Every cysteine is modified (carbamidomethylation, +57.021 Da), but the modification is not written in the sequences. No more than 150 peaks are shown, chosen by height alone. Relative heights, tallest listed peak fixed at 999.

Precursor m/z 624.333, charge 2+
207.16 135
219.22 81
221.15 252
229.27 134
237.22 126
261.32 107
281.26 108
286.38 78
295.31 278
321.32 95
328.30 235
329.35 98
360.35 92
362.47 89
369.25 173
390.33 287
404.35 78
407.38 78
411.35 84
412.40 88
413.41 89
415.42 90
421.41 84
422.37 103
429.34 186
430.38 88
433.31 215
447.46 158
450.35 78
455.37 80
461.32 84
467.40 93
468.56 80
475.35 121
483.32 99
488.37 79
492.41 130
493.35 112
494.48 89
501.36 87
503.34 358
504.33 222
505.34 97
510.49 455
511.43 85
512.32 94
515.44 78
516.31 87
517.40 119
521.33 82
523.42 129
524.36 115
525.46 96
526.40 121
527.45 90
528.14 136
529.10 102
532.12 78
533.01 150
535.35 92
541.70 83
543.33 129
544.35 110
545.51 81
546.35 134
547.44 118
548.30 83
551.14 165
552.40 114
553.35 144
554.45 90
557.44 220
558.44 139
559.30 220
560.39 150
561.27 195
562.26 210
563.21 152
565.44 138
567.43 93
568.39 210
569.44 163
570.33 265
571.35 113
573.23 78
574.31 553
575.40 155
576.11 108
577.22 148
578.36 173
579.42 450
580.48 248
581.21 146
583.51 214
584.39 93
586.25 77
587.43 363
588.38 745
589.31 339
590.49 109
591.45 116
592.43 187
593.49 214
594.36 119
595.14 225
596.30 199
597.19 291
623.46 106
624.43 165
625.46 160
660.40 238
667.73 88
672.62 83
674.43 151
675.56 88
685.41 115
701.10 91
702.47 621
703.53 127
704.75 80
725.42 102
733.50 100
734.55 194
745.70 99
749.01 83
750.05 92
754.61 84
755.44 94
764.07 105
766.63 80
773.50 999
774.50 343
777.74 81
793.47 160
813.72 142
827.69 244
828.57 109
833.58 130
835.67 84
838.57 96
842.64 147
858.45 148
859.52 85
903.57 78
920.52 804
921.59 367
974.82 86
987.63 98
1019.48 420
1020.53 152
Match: IDVFAQALEGGK (confidence 0.99)
PTMs: none | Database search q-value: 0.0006 | Source protein: Alpha-2-macroglobulin (yfhM, Q88QC4) | Residues: 296-307 | Observed mass: 1246.651 Da | Residues the ladder does not order: I1-D2, G10-K12
Labelled peaks:
mz,ion
229.27,b2
261.32,y3
328.30,b3
390.33,y4
475.35,b4
503.34,y5
510.49,y10(2+)
546.35,b5
574.31,y6
575.40,y6 isotope
674.43,b6
702.47,y7
703.53,y7 isotope
773.50,y8
774.50,y8 isotope
858.45,b8
859.52,b8 isotope
903.57,y9-NH3
920.52,y9
921.59,y9 isotope
987.63,b9
1019.48,y10
1020.53,y10 isotope

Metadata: The sample under study is from Pseudomonas putida KT2440. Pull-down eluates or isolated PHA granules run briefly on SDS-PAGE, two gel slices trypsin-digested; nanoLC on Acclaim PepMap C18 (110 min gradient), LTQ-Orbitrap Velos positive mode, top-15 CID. Recorded for this sample: strain: KT2440; material: soluble cell lysate, Ni-Sepharose eluate; treatment: His6-PhaF bait pull-down; medium: M63 nitrogen-limited minimal medium with 15 mM sodium octanoate; time: 24 hours; extract: Ni-Sepharose affinity elution. Cleaved with trypsin. MS/MS on LTQ Orbitrap Velos, fragmentation by CID. Fragment tolerance: 0.5 m/z.